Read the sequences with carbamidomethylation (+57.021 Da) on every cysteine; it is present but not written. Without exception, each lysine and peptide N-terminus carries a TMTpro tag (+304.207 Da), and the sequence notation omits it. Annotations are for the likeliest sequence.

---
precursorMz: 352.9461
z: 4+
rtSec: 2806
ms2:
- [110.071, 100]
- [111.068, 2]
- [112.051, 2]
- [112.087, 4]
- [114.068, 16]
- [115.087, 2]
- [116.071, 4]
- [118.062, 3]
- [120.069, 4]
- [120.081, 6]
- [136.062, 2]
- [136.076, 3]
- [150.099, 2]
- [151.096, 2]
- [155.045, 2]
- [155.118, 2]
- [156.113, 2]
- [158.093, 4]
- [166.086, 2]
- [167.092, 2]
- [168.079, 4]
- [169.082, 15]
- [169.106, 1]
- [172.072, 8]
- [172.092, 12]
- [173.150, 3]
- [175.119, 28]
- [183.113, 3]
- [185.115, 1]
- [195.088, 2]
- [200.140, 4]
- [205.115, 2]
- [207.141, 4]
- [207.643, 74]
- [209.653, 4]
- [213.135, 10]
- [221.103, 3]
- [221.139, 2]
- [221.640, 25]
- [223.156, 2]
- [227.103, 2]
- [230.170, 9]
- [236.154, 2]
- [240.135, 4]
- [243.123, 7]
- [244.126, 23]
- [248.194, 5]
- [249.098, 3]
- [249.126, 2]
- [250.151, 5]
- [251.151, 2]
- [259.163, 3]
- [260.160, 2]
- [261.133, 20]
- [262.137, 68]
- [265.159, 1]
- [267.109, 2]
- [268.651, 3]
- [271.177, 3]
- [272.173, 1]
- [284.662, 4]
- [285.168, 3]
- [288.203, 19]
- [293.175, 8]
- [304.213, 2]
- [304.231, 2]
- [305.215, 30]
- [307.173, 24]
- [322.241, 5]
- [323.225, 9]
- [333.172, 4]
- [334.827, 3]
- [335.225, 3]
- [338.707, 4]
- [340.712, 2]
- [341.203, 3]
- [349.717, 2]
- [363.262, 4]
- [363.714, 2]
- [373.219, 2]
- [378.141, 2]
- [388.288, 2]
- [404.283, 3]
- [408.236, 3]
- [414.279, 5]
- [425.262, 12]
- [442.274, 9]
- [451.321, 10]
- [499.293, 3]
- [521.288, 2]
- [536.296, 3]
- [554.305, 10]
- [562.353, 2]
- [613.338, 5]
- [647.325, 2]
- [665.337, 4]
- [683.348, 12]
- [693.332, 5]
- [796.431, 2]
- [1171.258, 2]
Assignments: 110.071 imm H, 305.215 intact tag, 175.119 y1, 221.640 b1^2, 307.173 b3^2, 288.203 y2, 425.262 y3, 683.348 y5, 213.135 y3^2, 554.305 y4, 442.274 b1, 250.151 b2^2, 613.338 b3, 414.279 a1, 112.087 imm R-NH3, 333.172 y5-H2O^2, 158.093 y1-NH3, 665.337 y5-H2O, 536.296 y4-H2O, 408.236 y3-NH3, 268.651 y4-H2O^2, 499.293 b2, 271.177 y2-NH3, 363.714 b4^2, 796.431 y6
First choice: HGNIEEHLR
Confidence: very strong, 99%
Chemical formula: C54[13C]7H98N18[15N]2O18
Protein: Liprin-alpha-4 (PPFIA4, O75335)
Taxon: Homo sapiens
Observed mass: 1407.755 Da

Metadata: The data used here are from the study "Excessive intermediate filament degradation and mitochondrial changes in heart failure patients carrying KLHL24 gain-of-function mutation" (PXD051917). The biological source of the sample is Homo sapiens. Digested with trypsin. Spectra from Orbitrap Exploris 480, fragmentation method HCD.